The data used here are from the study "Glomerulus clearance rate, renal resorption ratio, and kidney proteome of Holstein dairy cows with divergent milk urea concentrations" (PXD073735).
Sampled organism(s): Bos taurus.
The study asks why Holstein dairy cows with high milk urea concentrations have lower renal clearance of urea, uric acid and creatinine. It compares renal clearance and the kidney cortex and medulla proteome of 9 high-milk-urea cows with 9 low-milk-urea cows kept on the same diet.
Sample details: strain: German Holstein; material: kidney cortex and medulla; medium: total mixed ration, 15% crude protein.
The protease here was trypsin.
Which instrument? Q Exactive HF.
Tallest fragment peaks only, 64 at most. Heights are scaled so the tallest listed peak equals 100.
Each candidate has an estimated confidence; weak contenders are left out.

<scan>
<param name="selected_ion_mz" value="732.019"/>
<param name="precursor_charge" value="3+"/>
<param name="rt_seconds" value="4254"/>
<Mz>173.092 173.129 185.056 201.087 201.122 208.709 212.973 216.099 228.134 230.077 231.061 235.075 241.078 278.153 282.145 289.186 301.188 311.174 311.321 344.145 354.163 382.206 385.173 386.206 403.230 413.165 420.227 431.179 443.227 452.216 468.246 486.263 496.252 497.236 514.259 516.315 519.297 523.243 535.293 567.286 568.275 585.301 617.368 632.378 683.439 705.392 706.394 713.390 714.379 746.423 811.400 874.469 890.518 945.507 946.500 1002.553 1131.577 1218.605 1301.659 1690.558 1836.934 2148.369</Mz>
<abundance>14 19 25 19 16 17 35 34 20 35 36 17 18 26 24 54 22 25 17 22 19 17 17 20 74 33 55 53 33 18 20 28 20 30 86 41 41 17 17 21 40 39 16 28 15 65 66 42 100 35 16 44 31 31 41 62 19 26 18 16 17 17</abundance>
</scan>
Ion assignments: 278.15 y2 +MK, 420.23 y4 +AA, 519.30 y5 +V, 632.38 y6 +I, 746.42 y7 +N, 874.47 y8 +Q, 945.51 y9 +A, 1002.55 y10 +G, 1131.58 y11 +E, 1218.61 y12 +S, 231.06 b2 +N[Deamidated]D, 344.15 b3 +L, 431.18 b4 +S, 413.17 b4-H2O
Sequence: N[Deamidated]DLSPTTVM[Oxidation]SEGAQNIVAAMK, 0.90
PTMs: deamidation on N1 and oxidation on M9
Elemental formula: C90H152N24O35S2
Matched intensity: 26%
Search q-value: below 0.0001
Order not fixed by the main ion series: N1-D2, P5-M9, M20-K21